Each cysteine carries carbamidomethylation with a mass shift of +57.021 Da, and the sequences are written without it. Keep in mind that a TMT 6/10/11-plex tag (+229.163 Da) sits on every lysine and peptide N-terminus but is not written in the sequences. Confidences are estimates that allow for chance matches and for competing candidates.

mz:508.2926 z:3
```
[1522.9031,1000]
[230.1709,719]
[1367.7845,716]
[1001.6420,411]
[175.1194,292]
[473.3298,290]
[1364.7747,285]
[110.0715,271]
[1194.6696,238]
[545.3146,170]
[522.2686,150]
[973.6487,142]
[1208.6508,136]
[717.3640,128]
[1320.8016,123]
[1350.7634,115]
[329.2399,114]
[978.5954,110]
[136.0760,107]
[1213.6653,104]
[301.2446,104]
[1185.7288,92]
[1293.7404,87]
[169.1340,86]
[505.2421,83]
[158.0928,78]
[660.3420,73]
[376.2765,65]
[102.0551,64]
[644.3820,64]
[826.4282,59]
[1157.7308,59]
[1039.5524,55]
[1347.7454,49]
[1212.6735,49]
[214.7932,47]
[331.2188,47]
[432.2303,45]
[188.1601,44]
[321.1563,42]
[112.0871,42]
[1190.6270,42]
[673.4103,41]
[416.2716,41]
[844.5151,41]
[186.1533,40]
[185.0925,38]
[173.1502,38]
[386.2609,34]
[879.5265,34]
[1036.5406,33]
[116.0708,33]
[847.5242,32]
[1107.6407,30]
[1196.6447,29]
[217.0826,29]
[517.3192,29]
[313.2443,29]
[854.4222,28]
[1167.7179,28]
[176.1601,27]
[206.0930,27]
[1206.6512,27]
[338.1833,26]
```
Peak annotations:
* 376.2765 = y1
* 473.3298 = y2
* 432.2303 = b2
* 545.3146 = b3
* 660.3420 = b4
* 717.3640 = b5
* 854.4222 = b6
* 517.3192 = a3
* 826.4282 = a6
* 110.0715 = imm(H)
* 230.1709 = intact tag
Ranked matches:
  SDLDGHPVPK - fairly confident
Modified residues: only the fixed ones
Molecular formula: C62[13C]8H113N15[15N]2O20
Error: +0.2 ppm
Matched intensity: 24%
Bonds covered: 7 of 9
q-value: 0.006
Cleavage: one end was not made by the enzyme
Residues the ladder does not order: S1-D2, P7-V8

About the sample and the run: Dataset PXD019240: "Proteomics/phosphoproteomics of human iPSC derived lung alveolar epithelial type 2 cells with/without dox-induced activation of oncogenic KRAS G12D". The sample is from Homo sapiens. Conditions of this sample: strain: iPSC line with NKX2-1 GFP and SFTPC tdTomato reporters; material: iPSC-derived alveolar epithelial type 2 cells; genotype: doxycycline-inducible KRAS G12D in AAVS1; extract: whole proteome; tmt mix: doxycycline vs vehicle. The digesting enzyme was trypsin. Analysis was carried out on Q Exactive HF-X. Fragment peaks have been charge-reduced to 1+ wherever their charge could be determined.